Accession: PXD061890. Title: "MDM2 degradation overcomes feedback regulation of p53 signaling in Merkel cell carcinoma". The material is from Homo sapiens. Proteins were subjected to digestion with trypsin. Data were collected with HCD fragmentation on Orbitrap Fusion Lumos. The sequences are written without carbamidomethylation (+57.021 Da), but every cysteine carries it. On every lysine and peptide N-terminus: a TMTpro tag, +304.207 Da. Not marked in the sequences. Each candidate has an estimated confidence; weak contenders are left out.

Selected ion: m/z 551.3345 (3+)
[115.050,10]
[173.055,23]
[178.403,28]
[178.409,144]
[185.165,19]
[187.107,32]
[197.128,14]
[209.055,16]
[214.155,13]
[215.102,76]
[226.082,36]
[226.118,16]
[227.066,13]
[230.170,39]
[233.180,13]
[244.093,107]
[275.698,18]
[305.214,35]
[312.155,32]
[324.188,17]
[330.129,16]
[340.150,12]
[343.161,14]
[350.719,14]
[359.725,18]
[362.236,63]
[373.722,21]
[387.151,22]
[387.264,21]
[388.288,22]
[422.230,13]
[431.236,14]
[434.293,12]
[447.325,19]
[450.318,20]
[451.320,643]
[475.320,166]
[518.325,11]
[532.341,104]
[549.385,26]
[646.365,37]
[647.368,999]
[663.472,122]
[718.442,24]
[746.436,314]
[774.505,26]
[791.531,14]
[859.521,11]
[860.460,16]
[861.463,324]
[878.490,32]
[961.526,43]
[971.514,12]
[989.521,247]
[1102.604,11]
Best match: GLGDVDQLVK [confident]
Modifications: only the fixed ones | Elemental formula: C61[13C]14H128N14[15N]4O22 | Precursor error: +0.9 ppm | Explained intensity: 83% | Backbone bonds with an ion: 9 of 9 | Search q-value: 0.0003 | Protein match: Lipoprotein lipase (LPL, P06858) | Protein positions: 256-265 | Taxon: Homo sapiens | Measured neutral mass: 1650.982 Da | Stretches of unproven order: none
Annotation: [(173.055, "internal GD"), (187.107, "internal DV-28"), (215.102, "internal DV"), (244.093, "internal DQ"), (275.698, "y(2)(2+)"), (305.214, "tag ion"), (330.129, "internal DVD"), (343.161, "internal VDQ"), (362.236, "b(1)"), (387.151, "internal GDVD"), (434.293, "y(1)-17"), (447.325, "a(2)"), (451.320, "y(1)"), (475.320, "b(2)"), (532.341, "b(3)"), (647.368, "b(4)"), (663.472, "y(3)"), (718.442, "a(5)"), (746.436, "b(5)"), (774.505, "y(4)-17"), (791.531, "y(4)"), (861.463, "b(6)"), (961.526, "a(7)"), (971.514, "b(7)-18"), (989.521, "b(7)"), (1102.604, "b(8)")]